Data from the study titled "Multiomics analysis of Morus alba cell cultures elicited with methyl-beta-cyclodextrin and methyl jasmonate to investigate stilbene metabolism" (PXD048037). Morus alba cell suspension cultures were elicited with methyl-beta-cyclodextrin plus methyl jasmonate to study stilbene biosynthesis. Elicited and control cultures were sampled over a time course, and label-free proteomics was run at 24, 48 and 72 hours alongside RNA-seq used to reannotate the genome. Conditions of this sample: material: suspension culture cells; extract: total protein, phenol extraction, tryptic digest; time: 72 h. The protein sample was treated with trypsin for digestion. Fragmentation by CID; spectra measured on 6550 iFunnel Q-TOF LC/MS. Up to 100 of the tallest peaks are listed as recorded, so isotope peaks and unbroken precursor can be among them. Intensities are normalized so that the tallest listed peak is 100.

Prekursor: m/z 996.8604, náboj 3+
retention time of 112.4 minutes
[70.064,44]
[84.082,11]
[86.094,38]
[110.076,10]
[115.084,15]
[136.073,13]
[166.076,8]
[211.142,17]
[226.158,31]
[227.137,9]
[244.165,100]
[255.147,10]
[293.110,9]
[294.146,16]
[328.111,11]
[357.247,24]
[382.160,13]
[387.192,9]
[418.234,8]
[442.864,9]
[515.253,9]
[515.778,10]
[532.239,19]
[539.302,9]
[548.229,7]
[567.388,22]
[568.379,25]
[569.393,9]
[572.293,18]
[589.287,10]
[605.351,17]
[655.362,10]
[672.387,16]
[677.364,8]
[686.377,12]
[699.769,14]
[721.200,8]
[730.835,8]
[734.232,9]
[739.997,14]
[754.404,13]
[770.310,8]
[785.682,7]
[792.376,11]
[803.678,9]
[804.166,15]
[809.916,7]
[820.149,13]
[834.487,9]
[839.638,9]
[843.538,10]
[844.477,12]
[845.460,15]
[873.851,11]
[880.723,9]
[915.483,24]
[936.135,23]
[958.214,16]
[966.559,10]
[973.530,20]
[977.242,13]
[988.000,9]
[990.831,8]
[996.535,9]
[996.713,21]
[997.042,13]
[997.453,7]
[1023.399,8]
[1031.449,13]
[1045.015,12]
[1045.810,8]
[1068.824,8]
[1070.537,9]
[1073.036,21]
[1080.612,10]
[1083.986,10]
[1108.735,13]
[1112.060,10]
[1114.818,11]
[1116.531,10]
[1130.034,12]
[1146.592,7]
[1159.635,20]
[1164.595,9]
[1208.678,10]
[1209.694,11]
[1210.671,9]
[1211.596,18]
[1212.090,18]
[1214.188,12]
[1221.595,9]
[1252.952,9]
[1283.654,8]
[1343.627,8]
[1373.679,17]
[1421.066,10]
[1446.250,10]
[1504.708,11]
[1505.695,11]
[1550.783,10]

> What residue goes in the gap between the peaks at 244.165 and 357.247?
A difference of 113.082 is observed; it matches leucine or isoleucine (L/I), residue mass 113.084.

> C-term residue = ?
It is lysine (K).

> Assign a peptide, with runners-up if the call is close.
KPLAESQVILEYIDETWENYPILPK
Chance of being right: 0.98
Other candidates: none in contention

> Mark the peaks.
70.064 (imm P) | 84.082 (imm K-NH3) | 86.094 (imm L/I) | 136.073 (imm Y) | 226.158 (b2) | 227.137 (y2-NH3) | 244.165 (y2) | 357.247 (y3) | 418.234 (b8-H2O 2+) | 567.388 (y5) | 677.364 (b12-H2O 2+) | 686.377 (b12 2+) | 754.404 (b7) | 844.477 (y7) | 915.483 (b16 2+) | 966.559 (b9) | 973.530 (y8) | 990.831 (precursor-H2O 3+) | 1073.036 (b18 2+) | 1159.635 (y9) | 1208.678 (b11) | 1211.596 (b20 2+) | 1212.090 (b20 2+ M+1) | 1373.679 (y23-NH3 2+) | 1504.708 (y12)

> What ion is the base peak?
Peak at m/z 244.165, assigned y2: the last 2 residues (PK), charge 1+.

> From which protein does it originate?
glutathione transferase (L484_023665, W9S5P8, Morus notabilis), residues 62 to 86 (shared; other genes: 2).

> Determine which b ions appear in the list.
b2, b7, b9, b11, b12, b16, b18 and b20.

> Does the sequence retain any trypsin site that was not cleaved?
It has none.